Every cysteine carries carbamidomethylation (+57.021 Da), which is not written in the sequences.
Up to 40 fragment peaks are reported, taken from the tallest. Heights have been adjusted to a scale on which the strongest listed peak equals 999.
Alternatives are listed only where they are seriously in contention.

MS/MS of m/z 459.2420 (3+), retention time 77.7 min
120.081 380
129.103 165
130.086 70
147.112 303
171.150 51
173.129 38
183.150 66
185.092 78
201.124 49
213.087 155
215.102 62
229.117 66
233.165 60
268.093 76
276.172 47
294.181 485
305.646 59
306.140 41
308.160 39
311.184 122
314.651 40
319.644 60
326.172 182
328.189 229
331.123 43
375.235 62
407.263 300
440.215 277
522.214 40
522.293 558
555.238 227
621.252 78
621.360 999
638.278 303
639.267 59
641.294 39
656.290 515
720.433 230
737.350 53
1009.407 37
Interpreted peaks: y1+ +K = 147.112, y2+ +F = 294.181, y3+ +L = 407.263, y4+ +D = 522.293, y5+ +V = 621.360, y5++ = 311.184, y6+ +V = 720.433, b2+ +DP = 213.087, b3+ +L = 326.172, b4+ +N = 440.215, b5+ +D = 555.238, b6+ +T = 656.290, y1-H2O+ = 129.103, y1-NH3+ = 130.086, y2-H2O+ = 276.172, b3-H2O+ = 308.160, b6-H2O+ = 638.278, b6-NH3+ = 639.267, b7-H2O+ = 737.350, a2+ = 185.092, int(TV-CO) = 173.129, int(TV) = 201.124, int(VD) = 215.102, int(DL) = 229.117, int(VDL) = 328.189, int(NDT) = 331.123, imm F = 120.081
Possible sequences:
1. DPLNDTVVDLFK: 98%
Calculated monoisotopic mass: 1374.7031 Da | Explained intensity: 89% | Backbone bonds with an ion: 10 of 11 | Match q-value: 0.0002 | Species: Psylliodes chrysocephalus | Neutral mass: 1374.704 Da | Residues whose order the peaks leave open: D1-P2

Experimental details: The biological source of the sample is Psylliodes chrysocephalus. Sample details: material: whole body, adult females (pool of 4). Cleaved with trypsin. The instrument in this experiment was Q Exactive; ions were fragmented by HCD.